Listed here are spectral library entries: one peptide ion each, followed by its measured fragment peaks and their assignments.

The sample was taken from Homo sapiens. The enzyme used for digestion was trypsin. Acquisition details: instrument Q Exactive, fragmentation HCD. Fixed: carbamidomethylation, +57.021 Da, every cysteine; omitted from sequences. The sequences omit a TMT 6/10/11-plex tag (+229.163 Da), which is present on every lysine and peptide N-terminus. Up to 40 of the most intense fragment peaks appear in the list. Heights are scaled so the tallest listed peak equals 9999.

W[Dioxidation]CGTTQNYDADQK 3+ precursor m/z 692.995
	136.076|5660 "Y immonium"
	175.119|970
	230.170|9999 "cleaved tag"
	247.197|1210
	248.180|3376
	278.112|854 "int(NY)"
	376.276|9090 "y1"
	411.194|748
	425.191|2296
	448.238|2210 "b1"
	487.307|4712 "y2-NH3"
	504.335|6722 "y2"
	560.802|783
	574.801|1006
	608.274|865 "b2"
	609.272|865
	612.370|732
	619.361|4303 "y3"
	660.343|1041
	665.292|4117 "b3"
	671.976|759
	684.340|752
	690.401|4805 "y4"
	722.315|982
	738.344|2817 "a4"
	748.330|2444 "b4-H2O"
	766.339|3693 "b4"
	805.426|2999 "y5"
	839.394|906 "a5"
	850.381|722
	867.389|2723 "b5"
	884.415|1133
	961.135|732
	995.451|1206 "b6"
	1028.581|717
	1109.489|2518 "b7"
	1226.632|778
	1627.433|878
	1812.109|967
	2030.808|832
Match probability: 90%

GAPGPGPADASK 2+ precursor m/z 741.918
	155.081|457 "int(PG)"
	167.055|632
	173.150|531
	175.119|549
	230.170|7318 "cleaved tag"
	259.196|552 "a1"
	287.191|5174 "b1"
	299.062|2732
	309.155|701 "int(PGPG)"
	330.234|7817 "a2"
	358.228|9999 "b2"
	359.028|700
	376.275|2134 "y1"
	409.234|1259 "y6++"
	438.198|816 "int(PGPAD)"
	463.308|3413 "y2"
	486.272|3343 "y8++"
	512.303|2684 "b4"
	514.782|763 "y9++"
	534.344|8070 "y3"
	563.308|4709 "y10++"
	581.314|463
	592.272|1738
	598.827|536 "y11++"
	649.372|2712 "y4"
	666.374|1571 "b6"
	720.407|527 "y5"
	732.914|630 "precursor-H2O++"
	758.902|482
	817.460|2173 "y6"
	874.482|822 "y7"
	949.492|2378 "b9"
	968.481|708
	971.540|2592 "y8"
	1028.560|1309 "y9"
	1125.608|8125 "y10"
	1253.670|599
	1324.713|548
	1325.703|2910
	1328.715|1821
Match probability: 99%